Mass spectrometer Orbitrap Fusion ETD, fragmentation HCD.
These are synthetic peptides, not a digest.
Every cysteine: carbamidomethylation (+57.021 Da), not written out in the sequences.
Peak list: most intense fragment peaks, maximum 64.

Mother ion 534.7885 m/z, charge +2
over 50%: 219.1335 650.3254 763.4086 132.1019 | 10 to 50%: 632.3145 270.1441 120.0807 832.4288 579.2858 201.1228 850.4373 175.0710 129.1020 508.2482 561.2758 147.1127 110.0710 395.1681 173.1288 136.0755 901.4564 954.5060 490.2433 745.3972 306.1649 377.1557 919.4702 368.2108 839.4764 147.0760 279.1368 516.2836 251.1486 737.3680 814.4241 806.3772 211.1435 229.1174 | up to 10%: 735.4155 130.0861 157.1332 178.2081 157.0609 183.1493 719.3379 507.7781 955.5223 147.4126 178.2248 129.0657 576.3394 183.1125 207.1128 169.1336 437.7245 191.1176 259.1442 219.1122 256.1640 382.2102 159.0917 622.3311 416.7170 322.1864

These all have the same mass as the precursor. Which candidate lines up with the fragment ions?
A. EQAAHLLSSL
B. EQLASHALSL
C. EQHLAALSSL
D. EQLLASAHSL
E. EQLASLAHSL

Answer C: EQHLAALSSL. Matching the b and y ions to the spectrum gives 7 for A, 4 for B, 10 for C, 3 for D and 3 for E.

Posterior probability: 99%
Fragment ions: 110.0710 -> Imm-H; 132.1019 -> y1; 147.0760 -> SS-CO internal; 157.0609 -> SS-H2O internal; 175.0710 -> SS internal; 201.1228 -> y2-H2O; 219.1335 -> y2; 251.1486 -> HL internal; 256.1640 -> LAA internal; 306.1649 -> y3; 322.1864 -> HLA internal; 377.1557 -> b3-H2O; 382.2102 -> b7++; 395.1681 -> b3; 416.7170 -> b8-H2O++; 490.2433 -> b4-H2O; 508.2482 -> b4; 561.2758 -> b5-H2O; 579.2858 -> b5; 622.3311 -> a6; 632.3145 -> b6-H2O; 650.3254 -> b6; 735.4155 -> a7; 745.3972 -> b7-H2O; 763.4086 -> b7; 832.4288 -> b8-H2O; 850.4373 -> b8; 919.4702 -> b9-H2O